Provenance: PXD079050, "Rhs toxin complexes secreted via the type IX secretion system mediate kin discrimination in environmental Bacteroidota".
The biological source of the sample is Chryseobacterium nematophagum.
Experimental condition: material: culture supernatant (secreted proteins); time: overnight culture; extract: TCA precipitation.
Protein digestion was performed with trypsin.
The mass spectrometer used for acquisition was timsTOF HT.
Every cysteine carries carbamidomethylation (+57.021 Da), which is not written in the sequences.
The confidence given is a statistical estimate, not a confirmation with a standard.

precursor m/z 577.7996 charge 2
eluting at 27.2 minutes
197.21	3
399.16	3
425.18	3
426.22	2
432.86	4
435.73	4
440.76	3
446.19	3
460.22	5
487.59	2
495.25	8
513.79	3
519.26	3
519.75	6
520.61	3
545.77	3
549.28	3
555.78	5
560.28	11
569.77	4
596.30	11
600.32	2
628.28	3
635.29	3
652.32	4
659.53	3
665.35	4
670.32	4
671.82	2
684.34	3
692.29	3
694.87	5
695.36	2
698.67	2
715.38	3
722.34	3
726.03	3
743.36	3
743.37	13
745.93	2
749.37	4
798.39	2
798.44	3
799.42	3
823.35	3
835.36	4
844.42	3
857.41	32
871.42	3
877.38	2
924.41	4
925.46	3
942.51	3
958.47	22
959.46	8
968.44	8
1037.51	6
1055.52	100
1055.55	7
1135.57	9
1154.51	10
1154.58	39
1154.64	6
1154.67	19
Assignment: VPTNFTYQGK
Certainty: 0.99
Runners-up: n/a
Theoretical neutral mass: 1153.5768 Da | Order not shown by the fragments: Y7-K10
Explained peaks:
ion	m/z
int(PTNF)	460.22
y4	495.25
y9-H2O++	519.26
y9-NH3++	519.75
y5	596.30
y6	743.37
y7	857.41
y8	958.47
y9-H2O	1037.51
y9	1055.52
prec	1154.58